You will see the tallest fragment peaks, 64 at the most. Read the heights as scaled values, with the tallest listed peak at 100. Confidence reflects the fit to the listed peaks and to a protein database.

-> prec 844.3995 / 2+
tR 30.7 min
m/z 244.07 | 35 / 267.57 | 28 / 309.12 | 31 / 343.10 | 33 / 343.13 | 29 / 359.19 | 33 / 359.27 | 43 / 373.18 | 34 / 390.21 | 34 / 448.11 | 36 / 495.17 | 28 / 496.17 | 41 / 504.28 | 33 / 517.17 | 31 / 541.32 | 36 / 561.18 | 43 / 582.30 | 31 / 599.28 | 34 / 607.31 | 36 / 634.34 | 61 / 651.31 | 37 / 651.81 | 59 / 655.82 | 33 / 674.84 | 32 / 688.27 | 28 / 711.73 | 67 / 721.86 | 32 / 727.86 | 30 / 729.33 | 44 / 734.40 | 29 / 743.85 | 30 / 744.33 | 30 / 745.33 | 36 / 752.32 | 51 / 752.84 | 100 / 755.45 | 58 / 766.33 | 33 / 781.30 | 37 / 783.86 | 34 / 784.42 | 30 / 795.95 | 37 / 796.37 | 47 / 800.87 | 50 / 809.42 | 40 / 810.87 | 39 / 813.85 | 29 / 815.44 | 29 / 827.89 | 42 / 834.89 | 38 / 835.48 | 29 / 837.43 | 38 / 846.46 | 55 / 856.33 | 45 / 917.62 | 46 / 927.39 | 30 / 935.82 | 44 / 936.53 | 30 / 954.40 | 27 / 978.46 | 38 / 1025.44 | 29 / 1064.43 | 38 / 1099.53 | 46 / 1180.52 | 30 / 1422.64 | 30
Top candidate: ALSDC(cam)GDHVVIMNTR
Confidence in the match: 40%
Neutral mass: 1686.784 Da
Explained peaks: y5 at 634.34 | y11++ isotope at 651.81 | y13++ at 752.32 | b8 at 856.33 | y11++ at 651.31 | y3-NH3 at 373.18 | y3 at 390.21 | y7-NH3 at 815.44

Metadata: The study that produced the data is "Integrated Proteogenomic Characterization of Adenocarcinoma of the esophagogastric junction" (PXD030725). Source species: Homo sapiens. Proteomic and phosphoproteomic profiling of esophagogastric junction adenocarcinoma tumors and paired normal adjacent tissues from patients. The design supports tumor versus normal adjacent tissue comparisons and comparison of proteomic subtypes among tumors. Recorded for this sample: material: esophagogastric junction tissue. Proteins were proteolysed with trypsin. Instrument for these spectra: autoflex.